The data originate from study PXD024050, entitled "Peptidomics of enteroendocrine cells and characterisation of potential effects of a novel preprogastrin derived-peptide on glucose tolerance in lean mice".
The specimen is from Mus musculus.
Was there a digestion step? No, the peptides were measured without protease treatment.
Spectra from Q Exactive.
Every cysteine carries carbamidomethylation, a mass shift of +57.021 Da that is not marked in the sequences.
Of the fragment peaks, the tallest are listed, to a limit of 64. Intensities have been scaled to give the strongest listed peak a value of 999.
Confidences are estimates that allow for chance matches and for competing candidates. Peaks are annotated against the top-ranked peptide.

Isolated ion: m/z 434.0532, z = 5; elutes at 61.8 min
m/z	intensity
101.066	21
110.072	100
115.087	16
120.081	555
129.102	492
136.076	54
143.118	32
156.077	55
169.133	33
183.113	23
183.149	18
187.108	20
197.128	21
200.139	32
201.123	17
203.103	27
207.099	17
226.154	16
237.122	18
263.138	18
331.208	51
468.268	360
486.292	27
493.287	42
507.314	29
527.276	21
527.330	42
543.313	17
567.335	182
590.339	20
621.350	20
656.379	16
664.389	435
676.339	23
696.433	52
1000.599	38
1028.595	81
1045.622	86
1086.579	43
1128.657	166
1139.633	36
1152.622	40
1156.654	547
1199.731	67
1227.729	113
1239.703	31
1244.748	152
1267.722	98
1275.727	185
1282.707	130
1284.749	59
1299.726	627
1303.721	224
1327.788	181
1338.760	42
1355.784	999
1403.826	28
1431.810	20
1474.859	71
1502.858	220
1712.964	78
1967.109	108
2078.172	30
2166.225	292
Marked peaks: 156.077: y1+; 468.268: y4+; 567.335: y5+; 664.389: y6+; 1967.109: y18+; 656.379: y18+++; 200.139: b2+; 1227.729: b12+; 1355.784: b13+; 1502.858: b14+; 2078.172: y19-NH3+; 183.113: b2-NH3+; 1338.760: b13-NH3+; 1199.731: a12+; 1327.788: a13+; 1474.859: a14+; 2166.225: precursor+; 169.133: internal-PV-CO; 197.128: internal-PV; 110.072: Imm-H; 120.081: Imm-F
Peptide call: AKAKTRSSRAGLQFPVGRVH (fairly high)
Molecular formula: C94H160N34O25 | Calculated mass: 2165.2294 Da | Precursor mass error: +0.1 ppm | Intensity explained: 51% | Bonds covered: 7 of 19 | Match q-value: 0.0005 | Measured neutral mass: 2165.230 Da